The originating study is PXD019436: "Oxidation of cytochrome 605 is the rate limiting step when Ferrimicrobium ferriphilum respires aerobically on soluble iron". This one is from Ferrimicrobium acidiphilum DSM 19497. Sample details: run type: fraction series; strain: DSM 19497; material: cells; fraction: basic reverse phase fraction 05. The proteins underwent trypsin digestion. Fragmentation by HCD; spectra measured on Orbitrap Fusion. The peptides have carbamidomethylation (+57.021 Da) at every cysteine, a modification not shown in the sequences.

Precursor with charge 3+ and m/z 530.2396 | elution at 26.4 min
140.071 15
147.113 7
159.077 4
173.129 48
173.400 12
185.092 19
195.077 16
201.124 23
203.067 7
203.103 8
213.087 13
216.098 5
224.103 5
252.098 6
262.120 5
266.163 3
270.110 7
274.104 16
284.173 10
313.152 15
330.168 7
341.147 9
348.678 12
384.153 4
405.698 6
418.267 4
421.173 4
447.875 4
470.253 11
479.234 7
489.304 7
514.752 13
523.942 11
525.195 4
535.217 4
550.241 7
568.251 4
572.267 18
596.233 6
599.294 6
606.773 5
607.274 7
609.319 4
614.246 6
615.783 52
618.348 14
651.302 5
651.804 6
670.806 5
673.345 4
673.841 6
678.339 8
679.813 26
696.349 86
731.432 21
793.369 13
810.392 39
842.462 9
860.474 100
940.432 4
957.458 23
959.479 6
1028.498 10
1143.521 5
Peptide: ETGASDAFNPEWHK
Confidence in the match: 0.99
Alternative assignments: none found
Precursor mass error: +1.0 ppm
Explained intensity: 56%
Cleavages seen: 12 of 13
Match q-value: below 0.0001
Protein: Aminopeptidase (pepN, A0A0D8FXE1)
Observed mass: 1587.697 Da
Peptide ends: one end was not made by the enzyme
Stretches of unproven order: E1-T2
Matched peaks: y1 (147.113), y2 (284.173), y3 (470.253), y4 (599.294), y5 (696.349), y5 2+ (348.678), y6 (810.392), y6 2+ (405.698), y7 (957.458), y7 2+ (479.234), y8 (1028.498), y8 2+ (514.752), y9 (1143.521), y9 2+ (572.267), y10 2+ (615.783), y11 2+ (651.302), y12 2+ (679.813), y2-H2O (266.163), y5-H2O (678.339), y6-NH3 (793.369), y7-NH3 (940.432), y10-H2O 2+ (606.773), y10-NH3 2+ (607.274), y12-H2O 2+ (670.806), b2-H2O (213.087), b3-H2O (270.110), b4-H2O (341.147), b7-H2O (614.246), a2 (203.103), TG internal (159.077), SD internal (203.067), GAS internal (216.098), FN internal (262.120), ASD internal (274.104), SDAF internal (421.173), PEWH internal (550.241), y11 2+ M+1 (651.804)